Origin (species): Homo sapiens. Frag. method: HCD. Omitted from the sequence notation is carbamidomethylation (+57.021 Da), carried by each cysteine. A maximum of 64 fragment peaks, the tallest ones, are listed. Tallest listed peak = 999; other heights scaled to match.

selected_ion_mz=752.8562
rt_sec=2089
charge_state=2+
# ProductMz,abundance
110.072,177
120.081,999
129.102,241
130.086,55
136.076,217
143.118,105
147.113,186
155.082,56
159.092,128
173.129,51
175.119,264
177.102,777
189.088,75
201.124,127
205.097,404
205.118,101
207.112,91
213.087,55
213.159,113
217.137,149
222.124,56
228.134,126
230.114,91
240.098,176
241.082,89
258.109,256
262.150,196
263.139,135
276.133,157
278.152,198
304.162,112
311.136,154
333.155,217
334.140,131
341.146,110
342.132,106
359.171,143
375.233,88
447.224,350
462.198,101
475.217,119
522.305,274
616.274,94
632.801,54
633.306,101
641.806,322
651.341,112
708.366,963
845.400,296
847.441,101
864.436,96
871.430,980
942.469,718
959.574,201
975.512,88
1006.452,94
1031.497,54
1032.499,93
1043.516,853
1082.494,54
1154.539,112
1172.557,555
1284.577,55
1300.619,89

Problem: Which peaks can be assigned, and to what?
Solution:
- Imm-F, 120.08
- Imm-Y, 136.08
- internal-LS-CO, 173.13
- y1, 175.12
- a2, 177.10
- internal-LS, 201.12
- b2, 205.10
- internal-QE-CO, 230.11
- internal-QE-H2O, 240.10
- internal-QE, 258.11
- y2, 262.15
- internal-FQ, 276.13
- b3, 333.16
- internal-GEF, 334.14
- y3, 375.23
- internal-GEFL, 447.22
- b4, 462.20
- y4, 522.31
- b6-H2O, 616.27
- y11-H2O++, 641.81
- y5, 651.34
- y6, 708.37
- y7, 871.43
- y8, 942.47
- y9, 1043.52
- y10-H2O, 1154.54
- y10, 1172.56
- y11, 1300.62

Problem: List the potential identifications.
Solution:
1. GFQETAYGEFLSR | very strong

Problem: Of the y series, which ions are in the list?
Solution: y1, y2, y3, y4, y5, y6, y7, y8, y9, y10 and y11.